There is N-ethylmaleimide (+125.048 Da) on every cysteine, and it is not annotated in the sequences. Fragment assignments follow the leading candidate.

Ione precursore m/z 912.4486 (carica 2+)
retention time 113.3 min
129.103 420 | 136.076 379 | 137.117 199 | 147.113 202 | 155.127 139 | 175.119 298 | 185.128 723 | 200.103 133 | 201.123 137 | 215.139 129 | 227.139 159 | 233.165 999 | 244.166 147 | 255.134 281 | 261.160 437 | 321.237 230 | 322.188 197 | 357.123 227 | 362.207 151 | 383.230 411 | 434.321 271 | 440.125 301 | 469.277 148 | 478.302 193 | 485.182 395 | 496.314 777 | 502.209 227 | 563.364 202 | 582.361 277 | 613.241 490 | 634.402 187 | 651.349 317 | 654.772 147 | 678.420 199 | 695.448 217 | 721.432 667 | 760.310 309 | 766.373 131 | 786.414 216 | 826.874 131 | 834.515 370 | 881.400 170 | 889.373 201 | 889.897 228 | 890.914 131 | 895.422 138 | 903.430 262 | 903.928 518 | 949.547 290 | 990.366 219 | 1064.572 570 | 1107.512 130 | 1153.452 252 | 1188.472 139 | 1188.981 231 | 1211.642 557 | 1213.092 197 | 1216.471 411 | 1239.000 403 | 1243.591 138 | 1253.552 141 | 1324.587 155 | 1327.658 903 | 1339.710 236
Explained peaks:
y1	185.13
y2	321.24
y3	434.32
y4	563.36
y5	634.40
y6	721.43
y7	834.52
y8	949.55
y9	1064.57
y10	1211.64
y11	1339.71
b2	357.12
b3	485.18
b4	613.24
b5	760.31
b7	990.37
prec-H2O++	903.43
prec-NH3++	903.93
Peptide matches:
- CQQQFDDISAEIK(+8)R(+10) (confidence 90%)
Chemical formula: C64[13C]12H120N16[15N]6O27S | Monoisotopic mass: 1822.8639 Da | Error: +10.3 ppm | Backbone bonds with an ion: 12 of 13 | Measured neutral mass: 1822.883 Da | Order not shown by the fragments: C1-Q2

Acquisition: Derived from Drosophila melanogaster. Experimental condition: strain: S2R+; material: cells; silac mix: Hakai knockdown (heavy) vs lacZ control knockdown (light), forward. Protein cleavage by trypsin. The instrument was Q Exactive Plus, and the fragmentation method was HCD.